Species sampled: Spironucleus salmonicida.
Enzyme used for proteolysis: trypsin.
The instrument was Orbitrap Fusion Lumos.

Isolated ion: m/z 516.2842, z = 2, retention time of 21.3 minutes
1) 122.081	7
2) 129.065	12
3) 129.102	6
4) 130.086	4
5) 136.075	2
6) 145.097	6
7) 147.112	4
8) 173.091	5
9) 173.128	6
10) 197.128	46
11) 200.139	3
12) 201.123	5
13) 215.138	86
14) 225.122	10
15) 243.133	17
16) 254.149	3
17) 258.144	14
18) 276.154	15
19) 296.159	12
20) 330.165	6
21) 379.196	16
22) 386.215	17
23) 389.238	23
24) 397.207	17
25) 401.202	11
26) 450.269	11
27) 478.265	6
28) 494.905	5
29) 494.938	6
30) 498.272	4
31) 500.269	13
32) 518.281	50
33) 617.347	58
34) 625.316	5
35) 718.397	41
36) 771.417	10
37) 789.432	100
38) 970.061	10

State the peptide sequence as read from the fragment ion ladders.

Converting the precursor at m/z 516.2842 (2+) to neutral mass gives 1030.554 Da.

y fragments, read from the C-terminus, starting with one water and one proton (19.018):
y1 147.112: +128.094 = K
y2 276.154: +129.042 = E
y3 389.238: +113.084 = L/I
y4 518.281: +129.043 = E
y5 617.347: +99.066 = V
y6 718.397: +101.050 = T
y7 789.432: +71.035 = A
Mass difference, last y ion to MH+: 242.13 = a gap, perhaps E + L/I, or K + N

Reading, N- to C-terminus: [242.13]ATVELEK (unresolved stretches are given as masses). Leu and Ile weigh the same, so both are written L.

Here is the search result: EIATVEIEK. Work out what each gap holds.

The gap of 242.13 is EI, calculated 242.127.
The whole peptide comes to 1030.555 Da, against 1030.554 measured.

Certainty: confident
Peak labels: 129.102 is y_1-H2O | 130.086 is y_1-NH3 | 145.097 is internal AT-CO | 147.112 is y_1 | 173.091 is internal AT | 173.128 is internal TV-CO | 201.123 is internal TV | 215.138 is a_2 | 225.122 is b_2-H2O | 243.133 is b_2 | 258.144 is y_2-H2O | 276.154 is y_2 | 296.159 is b_3-H2O | 330.165 is internal TVE | 386.215 is y_7-H2O++ | 389.238 is y_3 | 397.207 is b_4-H2O | 401.202 is internal ATVE | 500.269 is y_4-H2O | 518.281 is y_4 | 617.347 is y_5 | 625.316 is b_6-H2O | 718.397 is y_6 | 771.417 is y_7-H2O | 789.432 is y_7